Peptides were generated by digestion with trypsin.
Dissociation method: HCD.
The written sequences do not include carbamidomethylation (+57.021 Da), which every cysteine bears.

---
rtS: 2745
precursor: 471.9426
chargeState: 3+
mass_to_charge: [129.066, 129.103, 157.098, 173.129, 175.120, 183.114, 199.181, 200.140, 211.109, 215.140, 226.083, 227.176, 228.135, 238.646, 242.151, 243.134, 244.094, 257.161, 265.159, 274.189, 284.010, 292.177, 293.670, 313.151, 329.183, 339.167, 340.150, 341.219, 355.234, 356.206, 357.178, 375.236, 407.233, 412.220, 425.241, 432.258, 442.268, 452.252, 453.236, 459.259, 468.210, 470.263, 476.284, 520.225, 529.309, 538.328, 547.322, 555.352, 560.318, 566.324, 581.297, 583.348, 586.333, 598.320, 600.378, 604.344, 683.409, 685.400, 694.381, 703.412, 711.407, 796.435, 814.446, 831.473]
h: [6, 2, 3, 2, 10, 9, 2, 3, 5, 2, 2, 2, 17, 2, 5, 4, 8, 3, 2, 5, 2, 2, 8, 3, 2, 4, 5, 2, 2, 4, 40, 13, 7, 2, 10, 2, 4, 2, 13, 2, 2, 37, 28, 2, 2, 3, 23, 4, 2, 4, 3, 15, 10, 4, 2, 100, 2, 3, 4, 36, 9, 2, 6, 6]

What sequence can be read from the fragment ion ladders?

The uncharged mass of the precursor at m/z 471.9426 (3+) is 1412.806 Da.

y series from the C-terminal end, starting value H2O + H+ (19.018):
y1 175.120: +156.102 = R
y2 274.189: +99.069 = V
y3 375.236: +101.047 = T
y4 476.284: +101.048 = T
y5 547.322: +71.038 = A
y6 604.344: +57.022 = G
y7 703.412: +99.068 = V
y8 831.473: +128.061 = Q
The gap from the last y ion to the whole peptide (MH+) is 582.34, which corresponds to unidentified residues

From a start of one proton (1.007), the b ions read from the N-terminal end:
b2 228.135: +227.128 = a gap, perhaps A + R, or L/I + N, or Q + V
b3 357.178: +129.043 = E
b4 470.263: +113.085 = L/I
b5 583.348: +113.085 = L/I
b6 711.407: +128.059 = Q

Partial sequence: <gap 227.128>ELLQVGATTVR. L = Leu or Ile.

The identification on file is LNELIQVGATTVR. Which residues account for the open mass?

227.128 = LN (calculated 227.127)
Peptide mass: 1412.799 Da (calculated).

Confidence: 99%
Peak identities:
129.066  GA internal
129.103  VG-CO internal
157.098  VG internal
175.120  y1
199.181  LI-CO internal
200.140  a2
211.109  b2-NH3
215.140  EL-CO internal
226.083  NE-H2O internal
227.176  LI internal
228.135  b2
238.646  y4^2
242.151  IQ internal
243.134  EL internal
244.094  NE internal
257.161  y2-NH3
265.159  y5-H2O^2
274.189  y2
293.670  y6-H2O^2
329.183  a3
339.167  b3-H2O
340.150  b3-NH3
341.219  IQV internal
355.234  LIQ internal
357.178  b3
375.236  y3
407.233  y8-H2O^2
442.268  a4
452.252  b4-H2O
453.236  b4-NH3
459.259  y4-NH3
470.263  b4
476.284  y4
529.309  y5-H2O
547.322  y5
555.352  a5
566.324  b5-NH3
583.348  b5
586.333  y6-H2O
604.344  y6
683.409  a6
685.400  y7-H2O
694.381  b6-NH3
703.412  y7
711.407  b6
814.446  y8-NH3
831.473  y8